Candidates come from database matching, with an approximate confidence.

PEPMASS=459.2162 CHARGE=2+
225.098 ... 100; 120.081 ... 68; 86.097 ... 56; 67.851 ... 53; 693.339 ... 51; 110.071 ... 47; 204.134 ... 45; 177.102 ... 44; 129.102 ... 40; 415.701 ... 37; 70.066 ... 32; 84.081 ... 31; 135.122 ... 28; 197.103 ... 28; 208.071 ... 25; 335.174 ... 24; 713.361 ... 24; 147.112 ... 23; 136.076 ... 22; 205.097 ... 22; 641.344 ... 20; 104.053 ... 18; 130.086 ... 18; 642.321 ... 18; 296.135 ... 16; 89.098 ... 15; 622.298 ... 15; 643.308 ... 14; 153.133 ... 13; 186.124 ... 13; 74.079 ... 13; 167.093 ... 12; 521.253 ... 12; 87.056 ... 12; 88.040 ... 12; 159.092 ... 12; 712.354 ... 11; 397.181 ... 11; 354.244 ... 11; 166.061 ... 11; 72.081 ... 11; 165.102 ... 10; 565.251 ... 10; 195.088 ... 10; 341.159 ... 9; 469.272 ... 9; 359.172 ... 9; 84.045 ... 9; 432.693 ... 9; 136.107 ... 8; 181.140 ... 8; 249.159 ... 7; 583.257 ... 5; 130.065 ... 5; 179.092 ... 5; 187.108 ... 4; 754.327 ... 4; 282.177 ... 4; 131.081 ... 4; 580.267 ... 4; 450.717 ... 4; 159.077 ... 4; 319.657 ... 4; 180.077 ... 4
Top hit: SHATWMGK
Estimated confidence: near certain, 99%
PTMs: none
Calculated mass: 916.4225 Da
Explained intensity: 47%
Organism: Homo sapiens
Observed mass: 916.418 Da
Assigned peaks:
147.112 → y1
204.134 → y2
335.174 → y3
521.253 → y4
622.298 → y5
693.339 → y6
415.701 → y7^2
225.098 → b2
296.135 → b3
397.181 → b4
583.257 → b5
129.102 → y1-18
130.086 → y1-17
186.124 → y2-18
187.108 → y2-17
565.251 → b5-18
197.103 → a2
341.159 → int(ATW-18)
359.172 → int(ATW)
84.081 → immonium K-17
104.053 → immonium M
110.071 → immonium H
159.092 → immonium W

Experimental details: The sample comes from Homo sapiens. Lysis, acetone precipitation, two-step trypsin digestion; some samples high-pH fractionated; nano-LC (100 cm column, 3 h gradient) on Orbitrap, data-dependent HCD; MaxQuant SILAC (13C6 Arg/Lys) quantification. Sample conditions: strain: HCA2-hTert; material: primary fibroblasts; genotype: ATG7 knockout; treatment: heavy SILAC labeling (13C6 Arg, 13C6 Lys); time: 4 days of labeling; medium: SILAC MEM with 15% dialyzed FBS; setting: confluent quiescent culture. Fragmentation technique: HCD.